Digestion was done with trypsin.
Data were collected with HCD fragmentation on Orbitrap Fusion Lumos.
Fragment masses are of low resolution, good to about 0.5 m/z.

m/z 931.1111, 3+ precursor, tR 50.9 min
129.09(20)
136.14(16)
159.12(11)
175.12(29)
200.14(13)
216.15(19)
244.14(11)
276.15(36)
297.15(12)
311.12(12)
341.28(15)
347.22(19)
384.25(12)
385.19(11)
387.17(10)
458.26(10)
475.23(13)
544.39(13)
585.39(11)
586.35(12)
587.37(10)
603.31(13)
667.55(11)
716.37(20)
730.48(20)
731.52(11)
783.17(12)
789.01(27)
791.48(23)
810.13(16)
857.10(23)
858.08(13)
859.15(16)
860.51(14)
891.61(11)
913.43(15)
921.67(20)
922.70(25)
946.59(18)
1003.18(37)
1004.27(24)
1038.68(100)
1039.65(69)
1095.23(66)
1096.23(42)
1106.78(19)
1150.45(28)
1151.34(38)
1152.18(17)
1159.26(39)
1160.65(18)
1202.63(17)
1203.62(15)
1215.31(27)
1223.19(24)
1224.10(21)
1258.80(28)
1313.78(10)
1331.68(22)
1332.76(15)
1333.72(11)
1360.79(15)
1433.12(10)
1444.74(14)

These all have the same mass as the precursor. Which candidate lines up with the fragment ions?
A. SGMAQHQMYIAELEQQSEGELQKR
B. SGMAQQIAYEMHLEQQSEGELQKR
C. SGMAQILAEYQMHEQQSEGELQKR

Choice B, SGMAQQIAYEMHLEQQSEGELQKR.

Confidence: 99%
Peaks accounted for: immonium Y = 136.14; y1 = 175.12; y3++ = 216.15; b3 = 276.15; b4 = 347.22; b5-NH3 = 458.26; b5 = 475.23; y4 = 544.39; b6-NH3 = 586.35; b6 = 603.31; b7 = 716.37; y6 = 730.48; y6 isotope = 731.52; y13++ = 791.48; y14++ = 857.10; y15++ = 921.67; y8 = 946.59; y16++ = 1003.18; y17++ = 1038.68; y18++ = 1095.23; y19++ = 1159.26; y10 = 1202.63; y10 isotope = 1203.62; y20++ = 1223.19; y21++ = 1258.80; y11 = 1331.68; y11 isotope = 1332.76; y12 = 1444.74